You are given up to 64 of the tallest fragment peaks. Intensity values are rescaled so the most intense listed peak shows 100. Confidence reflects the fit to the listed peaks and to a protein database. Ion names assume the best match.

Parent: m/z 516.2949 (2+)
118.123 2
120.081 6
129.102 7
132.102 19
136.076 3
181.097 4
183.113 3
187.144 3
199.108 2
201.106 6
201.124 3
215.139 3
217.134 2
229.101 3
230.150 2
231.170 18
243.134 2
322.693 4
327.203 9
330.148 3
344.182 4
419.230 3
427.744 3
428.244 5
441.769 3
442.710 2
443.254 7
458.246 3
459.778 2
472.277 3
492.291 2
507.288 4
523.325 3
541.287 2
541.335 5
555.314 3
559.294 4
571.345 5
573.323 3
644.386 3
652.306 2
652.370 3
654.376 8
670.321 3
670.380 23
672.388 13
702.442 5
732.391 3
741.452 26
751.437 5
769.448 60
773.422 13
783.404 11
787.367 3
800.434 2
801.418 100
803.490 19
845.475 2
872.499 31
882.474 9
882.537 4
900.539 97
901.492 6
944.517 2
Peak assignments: y1 (132.102), y2 (231.170), y6 (702.442), y7 (803.490), y8 (900.539), b2 (229.101), b3 (330.148), b4 (458.246), b5 (559.294), b7 (801.418), y8-H2O (882.537), y8-H2O²⁺ (441.769), b5-H2O (541.287), b7-H2O (783.404), b8-H2O (882.474), a2 (201.106), a7 (773.422), p-H2O²⁺ (507.288), PT-H2O internal (181.097), TI-CO internal (187.144), PT internal (199.108), TI internal (215.139), TK internal (230.150), IE internal (243.134), PTK internal (327.203), TIE internal (344.182), TIEV internal (443.254), KTIE internal (472.277), PTKTI internal (541.335), PTKTIE internal (670.380)
Peptide candidates: {"MPTKTIEVL": "very high, 99%"}
PTMs: none; Formula: C46H82N10O14S; Monoisotopic mass: 1030.5733 Da; Error: +1.9 ppm; Matched intensity: 62%; Cleavages seen: 7 of 8; Species: Homo sapiens; Neutral mass: 1030.575 Da

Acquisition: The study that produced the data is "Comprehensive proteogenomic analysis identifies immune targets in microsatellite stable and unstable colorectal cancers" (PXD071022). Derived from Homo sapiens. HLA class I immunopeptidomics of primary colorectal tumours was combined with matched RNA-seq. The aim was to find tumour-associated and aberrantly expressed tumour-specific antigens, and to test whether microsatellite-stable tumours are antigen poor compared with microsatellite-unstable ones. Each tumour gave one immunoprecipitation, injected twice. Experimental condition: material: primary tumor tissue (rectum); clinical group: rectum adenocarcinoma; extract: HLA class I peptides (W6/32 immunoprecipitation). The peptides went into the measurement without being digested by a protease. Instrument for these spectra: Orbitrap Ascend.